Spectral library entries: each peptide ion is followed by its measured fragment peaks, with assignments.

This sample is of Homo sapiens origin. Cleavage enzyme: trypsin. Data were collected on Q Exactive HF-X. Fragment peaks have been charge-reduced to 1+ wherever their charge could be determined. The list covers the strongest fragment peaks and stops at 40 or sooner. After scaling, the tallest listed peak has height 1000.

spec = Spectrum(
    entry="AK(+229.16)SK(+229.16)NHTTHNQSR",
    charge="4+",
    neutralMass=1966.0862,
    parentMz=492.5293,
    mass=np.array([1907.043,1297.771,1279.764,1237.745,1220.717,1124.693,1096.700,1079.673,987.636,873.591,843.406,742.358,641.312,598.321,510.778,504.253,487.227,480.324,474.767,459.919,421.919,418.797,407.249,403.579,402.777,400.788,396.833,394.853,394.797,375.570,330.812,252.109,239.114,237.671,230.170,215.885,175.119,158.093,112.087,110.071]),
    height=np.array([160,110,365,509,196,120,1000,158,466,160,108,318,769,107,91,397,143,136,537,107,92,159,149,106,88,259,156,99,105,89,88,89,107,103,203,252,338,87,93,868]),
    ann=["","","","","","b6","a6","","b5","b4","y7","y6","y5","","","y4","y4-NH3","","y12++++","","","","","","","","","","","b6+++","","int. NH","int. HT","","tag ion","","y1","y1-NH3","imm. R-NH3","imm. H"]
)
Probability: 0.99

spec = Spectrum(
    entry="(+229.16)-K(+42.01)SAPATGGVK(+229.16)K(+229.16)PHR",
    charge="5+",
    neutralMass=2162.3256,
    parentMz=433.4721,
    mass=np.array([2007.254,1605.999,1587.988,1508.946,1490.934,1451.880,1448.873,1447.899,1437.909,1432.867,1430.886,1419.892,1353.829,1350.818,1336.860,1282.791,1180.745,668.929,640.894,558.346,540.336,530.351,487.309,469.298,459.314,409.231,400.277,372.282,247.197,244.158,243.666,235.153,230.171,230.161,214.147,209.155,200.642,175.119,169.098,141.103]),
    height=np.array([178,703,80,1000,321,119,173,51,888,62,61,92,162,52,317,148,92,49,49,388,75,119,669,342,101,106,408,91,200,84,63,227,256,262,71,119,114,368,113,182]),
    ann=["","y11","y11-H2O","y10","y10-H2O","","","","y9","","","y9-H2O","","","y8","","","y8++","","b3","b3-H2O","a3","b2","b2-H2O","a2","y3","b1","a1","","b2++","","b2-H2O++","tag ion","","","","b1++","y1","int. AP","int. AP-CO"]
)
Probability: 0.90